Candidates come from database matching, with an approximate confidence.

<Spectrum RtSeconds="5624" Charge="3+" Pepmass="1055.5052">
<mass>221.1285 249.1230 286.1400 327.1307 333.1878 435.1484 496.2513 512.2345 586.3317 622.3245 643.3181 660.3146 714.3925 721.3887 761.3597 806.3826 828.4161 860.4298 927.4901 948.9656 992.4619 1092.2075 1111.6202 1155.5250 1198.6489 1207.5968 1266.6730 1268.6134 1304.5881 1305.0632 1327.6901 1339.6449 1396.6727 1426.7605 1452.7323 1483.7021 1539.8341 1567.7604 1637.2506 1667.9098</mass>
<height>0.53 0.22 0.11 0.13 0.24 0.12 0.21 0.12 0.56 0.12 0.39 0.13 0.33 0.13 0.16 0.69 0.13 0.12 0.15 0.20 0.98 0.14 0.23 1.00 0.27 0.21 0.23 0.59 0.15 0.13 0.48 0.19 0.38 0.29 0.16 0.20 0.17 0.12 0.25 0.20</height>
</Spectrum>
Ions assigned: 286.1400 is b3+ | 333.1878 is y3+ | 496.2513 is y4+ | 512.2345 is internal PLGED | 643.3181 is y5+ | 806.3826 is y6+ | 828.4161 is b8+ | 927.4901 is b9+ | 992.4619 is y7+ | 1155.5250 is y8+ | 1266.6730 is b12+ | 1268.6134 is y9+ | 1339.6449 is y10+ | 1396.6727 is y11+ | 1452.7323 is b14+ | 1483.7021 is y12+ | 1567.7604 is b15+
Sequences that fit:
* GLDADSLRVEPLGEDNSGALYWYFYGTR (prob. 99%)
Modified residues: none
Theoretical neutral mass: 3163.4887 Da
Mass error: +1.6 ppm
Bonds covered: 16 of 27
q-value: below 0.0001
Neutral mass: 3163.494 Da
Order not fixed by the main ion series: G1-D3, A4-R8, E10-L12, G13-E14, G26-R28

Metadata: The analysed material came from Mus musculus. Recorded for this sample: material: nuclear extract; extract: GFP-trap immunoprecipitate. The protease here was trypsin. MS instrument: Q Exactive HF-X | fragmentation: HCD.